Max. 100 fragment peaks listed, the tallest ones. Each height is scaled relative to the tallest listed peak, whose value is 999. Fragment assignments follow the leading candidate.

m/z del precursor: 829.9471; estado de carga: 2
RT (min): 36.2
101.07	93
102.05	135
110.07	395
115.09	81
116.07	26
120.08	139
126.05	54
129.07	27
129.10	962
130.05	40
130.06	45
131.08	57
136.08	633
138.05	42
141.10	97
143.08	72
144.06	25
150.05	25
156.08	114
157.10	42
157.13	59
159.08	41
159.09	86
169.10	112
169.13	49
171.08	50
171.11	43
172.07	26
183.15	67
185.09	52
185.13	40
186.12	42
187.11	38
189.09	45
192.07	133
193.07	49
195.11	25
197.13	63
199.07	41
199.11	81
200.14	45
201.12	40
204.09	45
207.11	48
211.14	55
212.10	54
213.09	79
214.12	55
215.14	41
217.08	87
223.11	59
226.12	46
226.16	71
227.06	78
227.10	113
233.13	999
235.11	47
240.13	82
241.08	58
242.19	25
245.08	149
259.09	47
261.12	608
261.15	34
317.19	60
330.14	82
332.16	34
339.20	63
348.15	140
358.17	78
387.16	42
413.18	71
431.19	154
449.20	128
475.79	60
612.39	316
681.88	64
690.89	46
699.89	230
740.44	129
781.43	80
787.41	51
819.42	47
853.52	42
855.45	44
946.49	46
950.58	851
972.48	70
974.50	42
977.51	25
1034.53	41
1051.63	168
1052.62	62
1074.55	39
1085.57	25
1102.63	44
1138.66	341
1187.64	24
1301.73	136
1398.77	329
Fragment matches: 317.19 y3 +RAA | 612.39 y6 +PVV | 740.44 y7 +Q | 853.52 y8 +I | 950.58 y9 +P | 475.79 y9^2 | 1051.63 y10 +T | 1138.66 y11 +S | 1301.73 y12 +Y | 1398.77 y13 +P | 699.89 y13^2 | 781.43 y14^2 +Y | 261.12 b2 +PY | 358.17 b3 +P | 143.08 y2-18 | 690.89 y13-18^2 | 233.13 a2 | 169.13 int PV-28 | 171.08 int ST-18 | 171.11 int TP-28 | 183.15 int PI-28 | 189.09 int ST | 197.13 int PV | 199.11 int TP | 211.14 int PI | 226.12 int QP | 330.14 int PYS-18 | 339.20 int PIQ | 348.15 int PYS | 449.20 int PYST | 101.07 Imm-Q | 136.08 Imm-Y
Peptide call: PYPYSTPIQPVVRAA
Confidence in the match: 99%
Modifications: none
Chemical formula: C78H119N19O21
Intensity explained: 54%
Bonds covered: 10 of 14
Protein match: Endocuticle structural glycoprotein SgAbd-9-like (LOC103507705, A0A3Q0IPQ4)
Position in protein: 174-188
Taxon: Diaphorina citri
Measured neutral mass: 1657.880 Da

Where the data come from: Sample: Diaphorina citri. Peptides extracted with phenol, chloroform/methanol or TCA/acetone methods, separated by centrifugal ultrafiltration, desalted, and analysed by high-resolution LC-MS/MS on an Orbitrap Fusion Lumos. Peptides analyzed as is, no protease digest. Instrument: Orbitrap Fusion Lumos.